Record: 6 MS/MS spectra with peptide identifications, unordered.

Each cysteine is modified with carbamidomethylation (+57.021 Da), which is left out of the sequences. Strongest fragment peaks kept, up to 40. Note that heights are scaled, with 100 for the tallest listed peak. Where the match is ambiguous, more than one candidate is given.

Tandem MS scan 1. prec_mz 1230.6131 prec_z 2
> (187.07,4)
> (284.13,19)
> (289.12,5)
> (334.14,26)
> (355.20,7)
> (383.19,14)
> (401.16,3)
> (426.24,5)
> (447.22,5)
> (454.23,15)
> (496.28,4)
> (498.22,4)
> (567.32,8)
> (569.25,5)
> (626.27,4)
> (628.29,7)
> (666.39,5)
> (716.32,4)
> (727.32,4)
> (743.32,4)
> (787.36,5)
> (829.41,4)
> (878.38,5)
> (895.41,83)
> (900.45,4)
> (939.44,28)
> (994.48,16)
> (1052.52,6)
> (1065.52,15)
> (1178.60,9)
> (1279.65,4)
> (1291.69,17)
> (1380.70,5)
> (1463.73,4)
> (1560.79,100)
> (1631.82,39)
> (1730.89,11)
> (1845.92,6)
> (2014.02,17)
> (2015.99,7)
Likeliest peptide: DAFLPADVAPGDLLAVPATGAYCR (confidence 99%)
Monoisotopic mass: 2459.2155 Da
Backbone bonds with an ion: 17 of 23
Ion assignments: 187.07 b2, 284.13 internal PAD, 334.14 b3, 383.19 internal PADV, 447.22 b4, 454.23 internal PADVA, 496.28 internal PGDLL, 498.22 y3, 567.32 internal PGDLLA, 569.25 y4, 626.27 y5, 727.32 y6, 829.41 b8, 878.38 y8-NH3, 895.41 y8, 900.45 b9, 994.48 y9, 1065.52 y10, 1178.60 y11, 1291.69 y12, 1463.73 y14, 1560.79 y15, 1631.82 y16, 1730.89 y17, 1845.92 y18, 2014.02 y20

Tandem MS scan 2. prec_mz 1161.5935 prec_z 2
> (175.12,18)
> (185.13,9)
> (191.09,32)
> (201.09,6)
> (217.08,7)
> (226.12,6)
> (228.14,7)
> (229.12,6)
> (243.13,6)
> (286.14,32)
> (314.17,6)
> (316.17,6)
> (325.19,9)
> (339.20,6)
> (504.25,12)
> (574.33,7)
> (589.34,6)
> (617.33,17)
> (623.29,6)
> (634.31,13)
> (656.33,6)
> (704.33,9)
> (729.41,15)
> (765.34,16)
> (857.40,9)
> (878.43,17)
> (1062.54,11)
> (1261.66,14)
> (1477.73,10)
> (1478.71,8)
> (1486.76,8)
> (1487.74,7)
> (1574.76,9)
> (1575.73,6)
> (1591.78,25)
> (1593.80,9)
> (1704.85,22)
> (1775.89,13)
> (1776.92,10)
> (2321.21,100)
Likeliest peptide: GVEFIAINTDAQALLMSDADVK as its M+1 isotope (confidence 90%)
Monoisotopic mass: 2320.1621 Da
Backbone bonds with an ion: 10 of 21
Ion assignments: 286.14 b3, 589.34 a6, 617.33 b6, 634.31 y6, 765.34 y7, 878.43 y8, 1062.54 y10, 1261.66 y12, 1477.73 y14, 1591.78 y15, 1704.85 y16, 1775.89 y17

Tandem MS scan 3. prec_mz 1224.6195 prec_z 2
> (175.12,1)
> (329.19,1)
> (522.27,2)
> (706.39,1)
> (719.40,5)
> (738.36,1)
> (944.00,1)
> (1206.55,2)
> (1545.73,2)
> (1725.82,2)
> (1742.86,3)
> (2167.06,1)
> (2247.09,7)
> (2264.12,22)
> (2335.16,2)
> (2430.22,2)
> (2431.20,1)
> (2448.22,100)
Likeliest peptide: IAPPGGAAAPYYTSPSLDFSRPGR (confidence 90%)
Monoisotopic mass: 2447.2234 Da
Backbone bonds with an ion: 7 of 23
Ion assignments: 175.12 y1, 329.19 y3, 706.39 b9, 719.40 y6, 1725.82 y15-NH3, 1742.86 y15, 2167.06 y21, 2247.09 y22-NH3, 2264.12 y22, 2335.16 y23, 2448.22 precursor

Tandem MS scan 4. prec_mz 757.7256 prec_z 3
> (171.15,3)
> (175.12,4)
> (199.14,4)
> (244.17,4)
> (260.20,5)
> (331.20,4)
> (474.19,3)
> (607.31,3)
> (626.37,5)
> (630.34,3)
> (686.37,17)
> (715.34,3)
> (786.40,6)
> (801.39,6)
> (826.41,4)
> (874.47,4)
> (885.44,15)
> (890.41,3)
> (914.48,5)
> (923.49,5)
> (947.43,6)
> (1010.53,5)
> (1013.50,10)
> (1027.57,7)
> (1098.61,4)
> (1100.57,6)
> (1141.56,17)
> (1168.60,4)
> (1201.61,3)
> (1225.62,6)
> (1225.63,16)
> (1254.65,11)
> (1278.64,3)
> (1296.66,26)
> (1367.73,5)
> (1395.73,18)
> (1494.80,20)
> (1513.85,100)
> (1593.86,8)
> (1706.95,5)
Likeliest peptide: AASDGYLVVVAGGTSHGVGLESPK (confidence 99%)
Monoisotopic mass: 2270.1543 Da
Backbone bonds with an ion: 13 of 23
Ion assignments: 244.17 y2, 331.20 y3, 630.34 y6, 923.49 y9, 1010.53 y10, 1100.57 y23(2+), 1168.60 y12, 1225.62 y13, 1278.64 y14-H2O, 1296.66 y14, 1395.73 y15, 1494.80 y16, 1593.86 y17, 1706.95 y18

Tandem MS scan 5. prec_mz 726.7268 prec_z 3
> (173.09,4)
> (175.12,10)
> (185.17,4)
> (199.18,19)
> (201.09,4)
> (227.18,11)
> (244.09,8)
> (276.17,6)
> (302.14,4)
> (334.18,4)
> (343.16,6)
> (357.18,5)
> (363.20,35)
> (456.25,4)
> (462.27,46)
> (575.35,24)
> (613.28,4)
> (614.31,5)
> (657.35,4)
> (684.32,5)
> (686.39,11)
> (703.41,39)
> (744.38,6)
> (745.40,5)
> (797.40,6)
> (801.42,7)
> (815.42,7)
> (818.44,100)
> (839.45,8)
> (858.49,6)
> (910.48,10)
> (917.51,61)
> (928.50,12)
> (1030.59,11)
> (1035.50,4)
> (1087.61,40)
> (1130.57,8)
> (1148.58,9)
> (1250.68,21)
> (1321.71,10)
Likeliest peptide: ILTAEESLAYGLVDQIVSTR (confidence 99%)
Monoisotopic mass: 2177.1580 Da
Backbone bonds with an ion: 15 of 19
Ion assignments: 173.09 internal TA, 175.12 y1, 199.18 a2, 201.09 internal AE, 227.18 b2, 244.09 internal DQ, 276.17 y2, 302.14 internal TAE, 334.18 internal YGL, 343.16 internal VDQ, 357.18 internal DQI, 363.20 y3, 456.25 internal LVDQ, 462.27 y4, 575.35 y5, 657.35 b6, 686.39 y6-NH3, 703.41 y6, 744.38 b7, 801.42 y7-NH3, 818.44 y7, 839.45 b8-H2O, 917.51 y8, 928.50 b9, 1030.59 y9, 1087.61 y10, 1130.57 b11-H2O, 1148.58 b11, 1250.68 y11, 1321.71 y12

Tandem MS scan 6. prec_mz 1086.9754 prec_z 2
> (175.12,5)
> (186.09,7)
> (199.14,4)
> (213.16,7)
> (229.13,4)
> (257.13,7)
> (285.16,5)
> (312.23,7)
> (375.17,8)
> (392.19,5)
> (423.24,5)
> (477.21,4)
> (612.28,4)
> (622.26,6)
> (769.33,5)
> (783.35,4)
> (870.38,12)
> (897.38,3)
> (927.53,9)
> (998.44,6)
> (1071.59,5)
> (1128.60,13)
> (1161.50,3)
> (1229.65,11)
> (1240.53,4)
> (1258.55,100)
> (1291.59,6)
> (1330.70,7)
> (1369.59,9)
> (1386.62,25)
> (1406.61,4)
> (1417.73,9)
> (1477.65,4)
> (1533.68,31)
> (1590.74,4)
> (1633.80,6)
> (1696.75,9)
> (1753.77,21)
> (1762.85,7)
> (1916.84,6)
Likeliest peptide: GAGAYGYFQPYQSCAEFTR (confidence 99%)
Monoisotopic mass: 2171.9371 Da
Backbone bonds with an ion: 13 of 18
Ion assignments: 175.12 y1, 186.09 b3, 229.13 a4, 257.13 b4, 423.24 y3, 477.21 b6, 622.26 b7-H2O, 769.33 b8-H2O, 783.35 y6, 870.38 y7, 897.38 b9-H2O, 998.44 y8, 1161.50 y9, 1240.53 y10-H2O, 1258.55 y10, 1369.59 y11-NH3, 1386.62 y11, 1533.68 y12, 1696.75 y13, 1753.77 y14, 1916.84 y15

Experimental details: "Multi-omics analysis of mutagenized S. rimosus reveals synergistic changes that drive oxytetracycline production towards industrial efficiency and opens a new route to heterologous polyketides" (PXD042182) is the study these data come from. The specimen is from Streptomyces rimosus subsp. rimosus. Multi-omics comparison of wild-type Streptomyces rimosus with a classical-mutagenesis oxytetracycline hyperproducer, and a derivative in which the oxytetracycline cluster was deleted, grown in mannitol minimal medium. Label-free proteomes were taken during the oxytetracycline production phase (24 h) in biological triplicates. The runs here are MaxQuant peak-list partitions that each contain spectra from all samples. Proteolysis: trypsin. The mass spectrometer was Q Exactive HF. Peaks come from MaxQuant's processed lists, in which most multiply charged fragments are given as 1+.